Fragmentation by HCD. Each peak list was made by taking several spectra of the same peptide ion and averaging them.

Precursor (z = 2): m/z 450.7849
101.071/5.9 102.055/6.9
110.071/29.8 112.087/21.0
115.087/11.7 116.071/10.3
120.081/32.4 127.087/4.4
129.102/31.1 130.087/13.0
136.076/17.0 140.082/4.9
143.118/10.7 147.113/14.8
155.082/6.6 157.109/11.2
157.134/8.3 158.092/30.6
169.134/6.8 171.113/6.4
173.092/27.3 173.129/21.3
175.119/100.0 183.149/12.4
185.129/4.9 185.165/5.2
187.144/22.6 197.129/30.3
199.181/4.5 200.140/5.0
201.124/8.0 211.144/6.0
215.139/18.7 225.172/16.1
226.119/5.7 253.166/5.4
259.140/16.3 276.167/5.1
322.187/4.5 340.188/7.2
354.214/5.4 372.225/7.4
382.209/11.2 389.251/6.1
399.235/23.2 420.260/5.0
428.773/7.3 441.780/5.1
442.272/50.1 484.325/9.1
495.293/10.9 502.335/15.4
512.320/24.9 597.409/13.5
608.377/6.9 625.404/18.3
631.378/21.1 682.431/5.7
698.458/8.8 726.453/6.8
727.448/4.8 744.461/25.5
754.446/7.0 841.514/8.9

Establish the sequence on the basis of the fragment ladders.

For precursor m/z 450.7849 and charge 2+: neutral mass 899.555 Da.

Beginning at water plus a proton (19.018), read the y ions from the C-terminus:
y1 175.119: +156.101 = R
y2 276.167: +101.048 = T
y3 389.251: +113.084 = L/I
y4 502.335: +113.084 = L/I
y5 631.378: +129.043 = E
y6 744.461: +113.083 = L/I
From the final y ion to the whole peptide (MH+): 156.10 = R

The b series goes from the N-terminus, and its starting value is a proton (1.007):
b? 399.235: +398.228 = a gap (residues unknown)
b? 512.320: +113.085 = L/I
b? 625.404: +113.084 = L/I
b? 726.453: +101.049 = T
Gap from the last b ion to MH+ - H2O: 156.10 = R

Record: peptide RLEILTR, matched; mass 899.555 Da, calculated. The masses do not tell L from I, so that choice is not read from the ladders.

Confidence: 99%
Ions assigned: [(175.119, "y1"), (442.272, "prec-NH3 2+"), (158.092, "y1-NH3"), (197.129, "int(LT-H2O)"), (744.461, "y6"), (512.320, "b4"), (399.235, "b3"), (187.144, "int(LT-CO)"), (631.378, "y5"), (112.087, "imm R-NH3"), (215.139, "int(LT)"), (625.404, "b5"), (259.140, "y2-NH3"), (502.335, "y4"), (597.409, "a5"), (157.109, "y1-H2O"), (382.209, "b3-NH3"), (495.293, "b4-NH3"), (484.325, "y4-H2O"), (698.458, "a6"), (372.225, "y3-NH3"), (608.377, "b5-NH3"), (102.055, "imm E"), (726.453, "b6"), (389.251, "y3"), (253.166, "b2-NH3"), (441.780, "prec-H2O 2+"), (276.167, "y2"), (727.448, "b6 13C")]